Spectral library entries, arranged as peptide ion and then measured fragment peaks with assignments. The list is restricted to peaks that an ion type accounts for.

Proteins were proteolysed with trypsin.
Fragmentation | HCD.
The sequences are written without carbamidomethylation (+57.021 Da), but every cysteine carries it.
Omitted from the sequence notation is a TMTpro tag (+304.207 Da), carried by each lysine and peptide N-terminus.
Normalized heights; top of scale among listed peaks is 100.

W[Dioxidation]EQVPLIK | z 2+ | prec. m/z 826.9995
```text
101.072 / 2 [imm(Q)]
183.150 / 6 [int. PL-CO]
211.145 / 4 [int. PL]
305.215 / 16 [cleaved tag]
451.320 / 64 [y1+]
495.291 / 2 [a1+]
523.284 / 15 [b1+]
564.405 / 24 [y2+]
624.332 / 5 [a2+]
652.327 / 20 [b2+]
677.487 / 6 [y3+]
752.389 / 14 [a3+]
774.541 / 100 [y4+]
780.385 / 75 [b3+]
851.459 / 22 [a4+]
861.449 / 2 [b4-H2O+]
873.611 / 8 [y5+]
879.454 / 62 [b4+]
976.509 / 3 [b5+]
1001.672 / 2 [y6+]
1061.594 / 3 [a6+]
1089.591 / 13 [b6+]
1202.676 / 9 [b7+]
```
Reliability: 90%